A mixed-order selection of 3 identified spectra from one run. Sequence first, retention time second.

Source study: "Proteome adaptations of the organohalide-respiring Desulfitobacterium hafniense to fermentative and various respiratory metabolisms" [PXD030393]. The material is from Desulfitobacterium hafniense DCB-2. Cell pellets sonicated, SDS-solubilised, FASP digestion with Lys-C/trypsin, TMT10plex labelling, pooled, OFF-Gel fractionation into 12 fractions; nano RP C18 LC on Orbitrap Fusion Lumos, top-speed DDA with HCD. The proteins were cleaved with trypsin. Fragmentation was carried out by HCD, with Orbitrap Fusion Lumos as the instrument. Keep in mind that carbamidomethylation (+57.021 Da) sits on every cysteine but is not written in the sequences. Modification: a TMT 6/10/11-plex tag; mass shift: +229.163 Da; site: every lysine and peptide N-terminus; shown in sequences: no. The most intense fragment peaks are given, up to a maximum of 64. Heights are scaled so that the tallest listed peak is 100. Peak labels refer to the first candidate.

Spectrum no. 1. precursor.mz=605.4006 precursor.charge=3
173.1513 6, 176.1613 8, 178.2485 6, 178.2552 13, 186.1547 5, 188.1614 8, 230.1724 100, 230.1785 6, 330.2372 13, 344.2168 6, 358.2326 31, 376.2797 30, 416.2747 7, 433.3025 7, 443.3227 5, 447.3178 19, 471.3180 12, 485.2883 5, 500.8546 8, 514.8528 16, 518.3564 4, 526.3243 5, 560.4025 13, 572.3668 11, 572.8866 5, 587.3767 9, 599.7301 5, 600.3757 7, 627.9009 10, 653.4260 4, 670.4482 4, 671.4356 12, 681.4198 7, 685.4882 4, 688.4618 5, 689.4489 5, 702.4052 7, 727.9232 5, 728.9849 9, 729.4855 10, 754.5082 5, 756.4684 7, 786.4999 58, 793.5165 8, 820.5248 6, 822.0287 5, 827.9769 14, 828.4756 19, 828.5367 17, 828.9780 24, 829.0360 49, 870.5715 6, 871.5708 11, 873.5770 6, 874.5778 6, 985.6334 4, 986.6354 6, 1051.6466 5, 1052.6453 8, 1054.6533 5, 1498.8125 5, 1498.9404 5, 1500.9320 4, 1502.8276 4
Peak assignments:
376.2797	y1
447.3178	y2
560.4025	y3
689.4489	y4
786.4999	y5
728.9849	y9^2
358.2326	b1
471.3180	b2
572.3668	b3
671.4356	b4
514.8528	b5^2
627.9009	b7^2
653.4260	b4-H2O
330.2372	a1
443.3227	a2
599.7301	prec-NH3^3
230.1724	intact tag
729.4855	y9^2+i
Best match: QITVKPEIAK - high, 99%
Eluted at 78.9 min

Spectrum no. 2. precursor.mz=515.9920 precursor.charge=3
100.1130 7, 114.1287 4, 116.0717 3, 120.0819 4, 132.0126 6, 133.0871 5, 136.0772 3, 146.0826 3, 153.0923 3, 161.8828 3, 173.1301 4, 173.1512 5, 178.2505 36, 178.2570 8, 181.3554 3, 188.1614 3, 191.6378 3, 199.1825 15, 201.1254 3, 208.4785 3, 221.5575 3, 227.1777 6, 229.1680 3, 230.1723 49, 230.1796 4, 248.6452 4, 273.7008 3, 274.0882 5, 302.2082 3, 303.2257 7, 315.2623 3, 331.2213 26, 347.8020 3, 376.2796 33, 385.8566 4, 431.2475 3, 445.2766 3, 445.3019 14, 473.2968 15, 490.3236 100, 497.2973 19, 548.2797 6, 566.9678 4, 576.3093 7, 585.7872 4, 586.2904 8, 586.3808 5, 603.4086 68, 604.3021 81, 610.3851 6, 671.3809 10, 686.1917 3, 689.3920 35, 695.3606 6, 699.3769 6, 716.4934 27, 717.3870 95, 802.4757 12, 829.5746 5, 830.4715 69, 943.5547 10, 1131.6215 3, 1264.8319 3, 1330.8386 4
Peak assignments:
376.2796	y1
490.3236	y2
603.4086	y3
302.2082	y3^2
716.4934	y4
829.5746	y5
331.2213	b1
604.3021	b3
717.3870	b4
830.4715	b5
943.5547	b6
473.2968	y2-NH3
586.3808	y3-NH3
586.2904	b3-H2O
699.3769	b4-H2O
303.2257	a1
576.3093	a3
689.3920	a4
802.4757	a5
199.1825	IL-CO internal
227.1777	IL internal
274.0882	P[+15.9949]C internal
230.1723	intact tag
Best match: TP[+15.9949]CILLLNK - fairly high, 90%
Eluted at 100.9 min

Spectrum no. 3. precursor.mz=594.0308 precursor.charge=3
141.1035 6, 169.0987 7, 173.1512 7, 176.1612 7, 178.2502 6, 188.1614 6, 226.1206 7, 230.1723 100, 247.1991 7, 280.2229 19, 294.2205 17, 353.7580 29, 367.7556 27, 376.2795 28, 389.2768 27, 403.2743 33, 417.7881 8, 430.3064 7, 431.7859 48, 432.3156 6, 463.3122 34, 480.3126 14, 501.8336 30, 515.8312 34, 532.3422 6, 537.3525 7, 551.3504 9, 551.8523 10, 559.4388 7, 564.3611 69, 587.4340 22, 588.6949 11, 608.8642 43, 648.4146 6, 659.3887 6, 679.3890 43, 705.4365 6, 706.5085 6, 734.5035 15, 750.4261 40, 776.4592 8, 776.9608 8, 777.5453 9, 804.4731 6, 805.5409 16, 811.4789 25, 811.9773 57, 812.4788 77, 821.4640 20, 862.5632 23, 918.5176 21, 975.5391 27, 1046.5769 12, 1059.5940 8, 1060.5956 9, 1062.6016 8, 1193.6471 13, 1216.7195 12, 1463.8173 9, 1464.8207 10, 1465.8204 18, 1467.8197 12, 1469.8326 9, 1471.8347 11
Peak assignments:
376.2795	y1
463.3122	y2
564.3611	y3
679.3890	y4
750.4261	y5
821.4640	y6
918.5176	y7
975.5391	y8
1046.5769	y9
1193.6471	y10
587.4340	b1
294.2205	b1^2
734.5035	b2
367.7556	b2^2
805.5409	b3
403.2743	b3^2
862.5632	b4
431.7859	b4^2
480.3126	b5^2
515.8312	b6^2
551.3504	b7^2
1216.7195	b8
608.8642	b8^2
659.3887	b9^2
559.4388	a1
706.5085	a2
777.5453	a3
141.1035	PA-CO internal
169.0987	PA internal
226.1206	AGP internal
230.1723	intact tag
551.8523	b7^2+i
Best match: KFAGPAADTSK - high, 99%
Eluted at 66.1 min